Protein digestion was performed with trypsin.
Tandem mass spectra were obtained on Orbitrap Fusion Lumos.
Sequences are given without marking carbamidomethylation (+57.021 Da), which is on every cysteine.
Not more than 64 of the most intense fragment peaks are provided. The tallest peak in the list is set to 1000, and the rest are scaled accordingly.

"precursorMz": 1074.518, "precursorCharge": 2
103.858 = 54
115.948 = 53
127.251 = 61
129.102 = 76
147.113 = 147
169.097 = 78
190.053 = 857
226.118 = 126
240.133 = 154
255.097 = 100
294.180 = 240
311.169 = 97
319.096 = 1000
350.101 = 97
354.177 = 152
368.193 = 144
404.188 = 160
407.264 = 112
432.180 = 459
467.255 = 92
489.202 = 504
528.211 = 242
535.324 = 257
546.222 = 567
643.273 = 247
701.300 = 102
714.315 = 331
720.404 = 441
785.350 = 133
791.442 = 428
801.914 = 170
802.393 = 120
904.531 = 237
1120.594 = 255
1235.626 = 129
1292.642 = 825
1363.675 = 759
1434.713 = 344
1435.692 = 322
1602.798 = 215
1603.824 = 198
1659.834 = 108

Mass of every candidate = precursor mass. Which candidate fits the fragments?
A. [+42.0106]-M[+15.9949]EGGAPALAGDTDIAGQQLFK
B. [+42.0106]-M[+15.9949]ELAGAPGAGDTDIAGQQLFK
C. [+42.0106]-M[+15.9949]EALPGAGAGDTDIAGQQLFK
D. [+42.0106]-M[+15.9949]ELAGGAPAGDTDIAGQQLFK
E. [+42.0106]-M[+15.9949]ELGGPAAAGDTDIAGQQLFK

Pick E, [+42.0106]-M[+15.9949]ELGGPAAAGDTDIAGQQLFK.

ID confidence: confident, 99%
Ion assignments: 129.102 -> y1-H2O | 147.113 -> y1 | 169.097 -> int PA | 190.053 -> b1 | 226.118 -> int GPA | 240.133 -> int PAA | 255.097 -> b2-CH4SO | 294.180 -> y2 | 311.169 -> int PAAA | 319.096 -> b2 | 368.193 -> int PAAAG | 404.188 -> a3 | 407.264 -> y3 | 432.180 -> b3 | 489.202 -> b4 | 528.211 -> b5-H2O | 535.324 -> y4 | 546.222 -> b5 | 643.273 -> b6 | 714.315 -> b7 | 720.404 -> y6 | 785.350 -> b8 | 791.442 -> y7 | 801.914 -> y16++ | 904.531 -> y8 | 1120.594 -> y10 | 1235.626 -> y11 | 1292.642 -> y12 | 1363.675 -> y13 | 1434.713 -> y14 | 1602.798 -> y16 | 1659.834 -> y17